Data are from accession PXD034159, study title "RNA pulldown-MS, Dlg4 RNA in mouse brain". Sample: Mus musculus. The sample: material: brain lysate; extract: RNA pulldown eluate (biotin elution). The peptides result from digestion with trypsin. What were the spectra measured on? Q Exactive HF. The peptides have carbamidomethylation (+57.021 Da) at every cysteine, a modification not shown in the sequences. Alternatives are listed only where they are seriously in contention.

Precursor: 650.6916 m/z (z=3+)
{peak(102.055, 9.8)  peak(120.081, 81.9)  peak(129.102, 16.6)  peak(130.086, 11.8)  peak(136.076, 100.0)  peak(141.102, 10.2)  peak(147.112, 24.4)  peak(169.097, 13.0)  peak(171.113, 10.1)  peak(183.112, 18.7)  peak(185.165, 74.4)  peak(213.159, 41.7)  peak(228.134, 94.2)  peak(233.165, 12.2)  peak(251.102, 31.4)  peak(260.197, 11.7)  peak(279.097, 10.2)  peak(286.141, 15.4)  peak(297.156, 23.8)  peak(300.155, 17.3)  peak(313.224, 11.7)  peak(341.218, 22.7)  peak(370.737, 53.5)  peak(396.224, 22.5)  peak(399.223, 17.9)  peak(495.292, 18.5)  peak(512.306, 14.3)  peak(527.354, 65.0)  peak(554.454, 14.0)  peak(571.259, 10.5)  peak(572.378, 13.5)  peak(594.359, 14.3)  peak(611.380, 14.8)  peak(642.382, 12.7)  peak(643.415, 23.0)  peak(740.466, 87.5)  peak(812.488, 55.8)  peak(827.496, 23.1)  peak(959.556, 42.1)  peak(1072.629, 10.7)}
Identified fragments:
y1 +K 147.112
y5 572.378
y6 +A 643.415
y7 +P 740.466
y7++ 370.737
y8 +S 827.496
b2 +VI 213.159
b5 +LGE 512.306
b6 +V 611.380
y1-H2O 129.102
y1-NH3 130.086
a2 185.165
PA-CO internal 141.102
PA internal 169.097
LG internal 171.113
YS internal 251.102
DY internal 279.097
GEV internal 286.141
PAQ internal 297.156
LGE internal 300.155
PAQV internal 396.224
LGEV internal 399.223
PAQVV internal 495.292
PAQVVV internal 594.359
E immonium 102.055
F immonium 120.081
Y immonium 136.076
Best candidate: VILGEVFSDYSPAQVVVK 90%
Mods: none | Calculated monoisotopic mass: 1949.0510 Da | Bond coverage: 8 of 17 | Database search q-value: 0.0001 | Observed mass: 1949.053 Da | Residues the ladder does not order: V1-I2, L3-E5, F7-Y10, Q14-V17
Probably co-isolated: GAVLFGLDPAVIK (2+), giving b3 228.134, y2 260.197, b4 341.218, y5 527.354, y6 642.382, y8 812.488, y9 959.556